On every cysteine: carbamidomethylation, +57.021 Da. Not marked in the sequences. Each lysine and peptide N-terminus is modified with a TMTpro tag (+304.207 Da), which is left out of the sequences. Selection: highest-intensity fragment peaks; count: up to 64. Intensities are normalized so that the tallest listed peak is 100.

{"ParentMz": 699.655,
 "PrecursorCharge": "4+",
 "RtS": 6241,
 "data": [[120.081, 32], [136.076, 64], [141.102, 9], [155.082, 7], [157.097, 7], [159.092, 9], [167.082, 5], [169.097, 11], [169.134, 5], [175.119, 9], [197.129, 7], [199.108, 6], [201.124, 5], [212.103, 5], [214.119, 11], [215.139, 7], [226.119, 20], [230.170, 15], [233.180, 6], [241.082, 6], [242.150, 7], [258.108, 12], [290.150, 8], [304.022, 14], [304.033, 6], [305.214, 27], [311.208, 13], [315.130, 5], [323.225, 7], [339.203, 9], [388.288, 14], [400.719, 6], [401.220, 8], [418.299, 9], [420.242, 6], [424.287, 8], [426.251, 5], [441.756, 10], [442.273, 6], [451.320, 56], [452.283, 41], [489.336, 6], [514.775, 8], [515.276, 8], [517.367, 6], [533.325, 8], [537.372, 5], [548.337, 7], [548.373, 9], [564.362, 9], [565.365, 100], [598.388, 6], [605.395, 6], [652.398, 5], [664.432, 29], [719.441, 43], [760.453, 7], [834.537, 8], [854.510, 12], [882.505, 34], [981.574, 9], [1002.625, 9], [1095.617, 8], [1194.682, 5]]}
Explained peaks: b2 at 565.365 | immonium Y at 136.076 | y1 at 451.320 | b4 at 719.441 | b1 at 452.283 | b5 at 882.505 | immonium F at 120.081 | y3 at 664.432 | cleaved tag at 305.214 | internal PAG at 226.119 | a5 at 854.510 | internal QE at 258.108 | internal PA at 169.097 | internal VN at 214.119 | internal PA-CO at 141.102 | y7 at 1002.625 | b6 at 981.574 | internal PAGI at 339.203 | y5 at 834.537 | a1 at 424.287 | b8 at 1095.617 | internal PG at 155.082 | internal IT at 215.139 | internal GAI at 242.150 | internal IT-H2O at 197.129 | internal VG at 157.097 | y2-NH3 at 548.337 | internal TP at 199.108 | internal QEG at 315.130 | b9 at 1194.682 | a2 at 537.372
Sequence: FLPGYVGGVQEGAITPAGIVNK 0.99
PTMs: only the fixed ones; Calculated mass: 2794.5878 Da; Cleavages seen: 11 of 21; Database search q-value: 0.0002; Protein match: 7-dehydrocholesterol reductase (Dhcr7, Q9Z2Z8); Protein positions: 117-138; Residues the ladder does not order: P3-G4, Q10-T15, P16-A17, G18-I19, V20-N21

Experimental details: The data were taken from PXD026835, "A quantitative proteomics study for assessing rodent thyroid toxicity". Species: Rattus norvegicus. The sample: strain: Wistar (RjHan:WI), male; material: liver; fraction: 2. Digestion: trypsin. The instrument was Q Exactive HF, and the fragmentation method was HCD.